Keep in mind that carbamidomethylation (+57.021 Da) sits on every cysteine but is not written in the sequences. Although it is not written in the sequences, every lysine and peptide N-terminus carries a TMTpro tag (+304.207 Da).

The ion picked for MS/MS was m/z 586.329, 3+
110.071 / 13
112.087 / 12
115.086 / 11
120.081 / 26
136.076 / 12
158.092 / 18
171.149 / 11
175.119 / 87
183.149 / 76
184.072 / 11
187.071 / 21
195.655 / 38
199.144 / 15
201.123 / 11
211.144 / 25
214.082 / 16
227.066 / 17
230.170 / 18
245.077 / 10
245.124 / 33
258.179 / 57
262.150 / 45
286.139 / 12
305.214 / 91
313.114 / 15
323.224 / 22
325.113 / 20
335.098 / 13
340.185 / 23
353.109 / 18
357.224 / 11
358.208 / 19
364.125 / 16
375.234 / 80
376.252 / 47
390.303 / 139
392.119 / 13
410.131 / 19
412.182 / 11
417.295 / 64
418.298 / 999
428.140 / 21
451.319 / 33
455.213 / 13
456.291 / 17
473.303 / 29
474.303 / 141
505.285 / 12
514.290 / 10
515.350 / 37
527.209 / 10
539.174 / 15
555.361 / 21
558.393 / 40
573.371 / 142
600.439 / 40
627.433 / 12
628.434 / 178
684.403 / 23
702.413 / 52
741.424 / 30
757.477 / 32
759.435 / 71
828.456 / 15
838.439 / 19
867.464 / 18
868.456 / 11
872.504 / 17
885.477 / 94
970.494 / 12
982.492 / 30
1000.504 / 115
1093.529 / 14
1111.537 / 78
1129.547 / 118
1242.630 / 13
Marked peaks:
- 112.087: imm. R-NH3
- 158.092: y1-NH3
- 171.149: VV-CO internal
- 175.119: y1
- 183.149: PI-CO internal
- 184.072: GS[-18.0106]G internal
- 187.071: GE internal
- 199.144: VV internal
- 201.123: LS internal
- 211.144: PI internal
- 227.066: ED-H2O internal
- 245.077: ED internal
- 245.124: y2-NH3
- 262.150: y2
- 286.139: GEV internal
- 305.214: tag ion
- 313.114: GS[-18.0106]GE internal
- 340.185: PIE internal
- 357.224: y3-H2O
- 358.208: y3-NH3
- 375.234: y3
- 390.303: a1
- 418.298: b1
- 455.213: PIED internal
- 456.291: y4-H2O
- 474.303: y4
- 515.350: b2
- 555.361: y5-H2O
- 573.371: y5
- 600.439: a3
- 628.434: b3
- 684.403: y6-H2O
- 702.413: y6
- 741.424: y7-H2O
- 757.477: b4
- 759.435: y7
- 828.456: y8
- 867.464: y9-H2O
- 868.456: y9-NH3
- 872.504: b5
- 885.477: y9
- 982.492: y10-H2O
- 1000.504: y10
- 1111.537: y11-H2O
- 1129.547: y11
- 1242.630: y12
Potential peptides:
1) IPIEDGS[-18.0106]GEVVLSR | 0.90
Formula: C71[13C]7H130N18[15N]2O25
Monoisotopic mass: 1755.9692 Da
Intensity explained: 82%
Neutral mass: 1755.965 Da

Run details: Organism(s): Homo sapiens. The digestion used trypsin. Spectra from Orbitrap Exploris 480, fragmentation method HCD.